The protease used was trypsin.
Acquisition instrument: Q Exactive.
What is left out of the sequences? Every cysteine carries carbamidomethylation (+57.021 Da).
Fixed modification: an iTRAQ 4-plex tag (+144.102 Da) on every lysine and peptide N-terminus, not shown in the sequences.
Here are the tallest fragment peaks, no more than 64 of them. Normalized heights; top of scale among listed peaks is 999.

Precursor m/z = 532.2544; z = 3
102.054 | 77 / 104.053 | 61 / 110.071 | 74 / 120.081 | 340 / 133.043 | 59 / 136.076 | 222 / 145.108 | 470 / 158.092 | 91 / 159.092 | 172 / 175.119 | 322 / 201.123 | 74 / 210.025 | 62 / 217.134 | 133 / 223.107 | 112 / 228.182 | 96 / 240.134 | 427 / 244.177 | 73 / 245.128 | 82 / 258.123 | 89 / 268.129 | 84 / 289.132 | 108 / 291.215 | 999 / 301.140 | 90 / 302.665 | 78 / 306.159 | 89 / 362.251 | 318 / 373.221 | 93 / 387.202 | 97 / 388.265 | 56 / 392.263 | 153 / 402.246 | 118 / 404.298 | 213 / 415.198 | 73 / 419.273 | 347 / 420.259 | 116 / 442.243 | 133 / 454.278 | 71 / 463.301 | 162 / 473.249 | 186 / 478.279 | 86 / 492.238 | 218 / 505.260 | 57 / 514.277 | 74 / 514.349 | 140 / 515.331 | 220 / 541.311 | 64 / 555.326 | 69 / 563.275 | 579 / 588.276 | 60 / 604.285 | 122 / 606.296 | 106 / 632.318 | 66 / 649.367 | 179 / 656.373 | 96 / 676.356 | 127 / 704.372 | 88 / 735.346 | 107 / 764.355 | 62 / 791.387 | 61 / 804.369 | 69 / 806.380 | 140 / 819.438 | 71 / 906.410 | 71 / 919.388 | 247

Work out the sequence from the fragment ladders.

The precursor ion at m/z 532.2544 carries charge 3+, so its neutral mass is 1593.741 Da.

Beginning at water plus a proton (19.018), read the y ions from the C-terminus:
y1 175.119: +156.101 = R
y2 306.159: +131.040 = M
y3 492.238: +186.079 = W
y4 563.275: +71.037 = A
y5 676.356: +113.081 = L/I
y6 791.387: +115.031 = D
y7 906.410: +115.023 = D
Intact peptide (MH+) less the final y ion: 688.34 = a gap, not read here

The b ladder begins at 1.007 (a proton) and is read from the N-terminus:
b1 244.177: +243.170 = V with the terminal +144.10
b2 373.221: +129.044 = E
b4 632.318: +259.097 = a gap that could be C(+57.02) + V, or M + Q
b6 804.369: +172.051 = a gap that could be D + G
b7 919.388: +115.019 = D

From b 632.318, y 906.410 and the neutral mass: 57.03 = G

Sequence with mass gaps: VE<259.097>GDDLAWMR. L = Leu or Ile.

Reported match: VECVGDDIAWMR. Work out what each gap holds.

The gap of 259.097 is C[Carbamidomethyl]V, calculated 259.099.
The peptide's calculated mass is 1593.740 Da.

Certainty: 99%
Fragment ions: y1 = 175.119; y2 = 306.159; y3 = 492.238; y4 = 563.275; y5 = 676.356; y6 = 791.387; y7 = 906.410; b1 = 244.177; b2 = 373.221; b4 = 632.318; b6 = 804.369; b7 = 919.388; y1-NH3 = 158.092; y2-NH3 = 289.132; a3 = 505.260; Imm-E = 102.054; Imm-M = 104.053; Imm-C(cam) = 133.043; Imm-W = 159.092; tag ion = 145.108